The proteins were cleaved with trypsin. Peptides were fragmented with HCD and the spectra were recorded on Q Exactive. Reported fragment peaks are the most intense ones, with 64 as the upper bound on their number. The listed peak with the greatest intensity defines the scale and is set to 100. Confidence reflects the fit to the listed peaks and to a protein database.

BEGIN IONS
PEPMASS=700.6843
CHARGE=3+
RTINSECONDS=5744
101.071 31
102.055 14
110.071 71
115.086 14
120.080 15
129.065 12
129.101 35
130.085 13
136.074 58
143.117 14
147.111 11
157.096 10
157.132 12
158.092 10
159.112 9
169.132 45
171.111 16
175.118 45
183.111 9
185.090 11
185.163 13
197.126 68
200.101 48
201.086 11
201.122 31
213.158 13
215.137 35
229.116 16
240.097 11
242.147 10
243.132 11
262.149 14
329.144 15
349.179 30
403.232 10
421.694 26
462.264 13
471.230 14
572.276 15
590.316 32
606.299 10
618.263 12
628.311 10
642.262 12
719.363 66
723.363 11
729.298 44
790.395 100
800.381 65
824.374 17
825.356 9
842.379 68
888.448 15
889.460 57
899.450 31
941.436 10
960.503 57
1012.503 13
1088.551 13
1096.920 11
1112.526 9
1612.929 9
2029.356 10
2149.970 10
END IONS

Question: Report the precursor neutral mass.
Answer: Neutral mass = 3 × (m/z − 1.00728) = 2099.031 Da.

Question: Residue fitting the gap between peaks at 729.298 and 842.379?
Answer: For a gap of 113.081, the match is leucine or isoleucine (L/I), with residue mass 113.084.

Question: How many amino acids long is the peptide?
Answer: A total of 20 residues.

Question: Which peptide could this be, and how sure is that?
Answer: SPETDAQLVAQAVAEQLSSR [near certain, 99%]

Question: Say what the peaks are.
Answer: 101.071 Imm-Q; 102.055 Imm-E; 157.096 a2; 158.092 y1-17; 175.118 y1; 185.090 b2; 242.147 internal AVA; 262.149 y2; 329.144 internal AEQ; 349.179 y3; 462.264 y4; 590.316 y5; 642.262 internal PETDAQ; 719.363 y6; 729.298 b7; 790.395 y7; 824.374 b8-18; 825.356 b8-17; 842.379 b8; 889.460 y8; 941.436 b9; 960.503 y9; 1088.551 y10

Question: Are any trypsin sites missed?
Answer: Missed cleavages: none.